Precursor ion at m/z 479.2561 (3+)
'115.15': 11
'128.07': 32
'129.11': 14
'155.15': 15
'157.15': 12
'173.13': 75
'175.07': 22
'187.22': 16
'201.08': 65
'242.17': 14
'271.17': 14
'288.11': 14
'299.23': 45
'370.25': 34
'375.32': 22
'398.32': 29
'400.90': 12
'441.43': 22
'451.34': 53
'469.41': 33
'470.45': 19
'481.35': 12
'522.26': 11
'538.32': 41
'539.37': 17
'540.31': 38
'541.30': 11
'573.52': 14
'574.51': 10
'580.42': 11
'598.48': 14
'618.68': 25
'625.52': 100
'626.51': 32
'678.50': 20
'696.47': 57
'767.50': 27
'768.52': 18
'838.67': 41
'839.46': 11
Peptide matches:
* VTPGSGVAAASSYLR (99%)
Modifications: none
Chemical formula: C62H102N18O21
Calculated monoisotopic mass: 1434.7467 Da
Error: -0.2 ppm
Matched intensity: 65%
Bonds covered: 10 of 14
Observed mass: 1434.746 Da
Fragment matches:
175.07 y1
288.11 y2
451.34 y3
538.32 y4
625.52 y5
696.47 y6
767.50 y7
838.67 y8
469.41 y9²⁺
618.68 y13²⁺
201.08 b2
598.48 b7
157.15 y1-H2O
271.17 y2-NH3
678.50 y6-H2O
375.32 y7-H2O²⁺
481.35 b6-H2O
580.42 b7-H2O
173.13 a2
539.37 y4 isotope
626.51 y5 isotope

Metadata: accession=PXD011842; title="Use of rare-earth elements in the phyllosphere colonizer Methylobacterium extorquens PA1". The biological material was derived from Methylorubrum extorquens PA1. Sample details: strain: PA1; material: bacterial cells. Digestion was done with trypsin. MS2 spectra: HCD, acquired on Orbitrap Fusion. Fragments were measured at unit resolution, so match them within 0.5 m/z.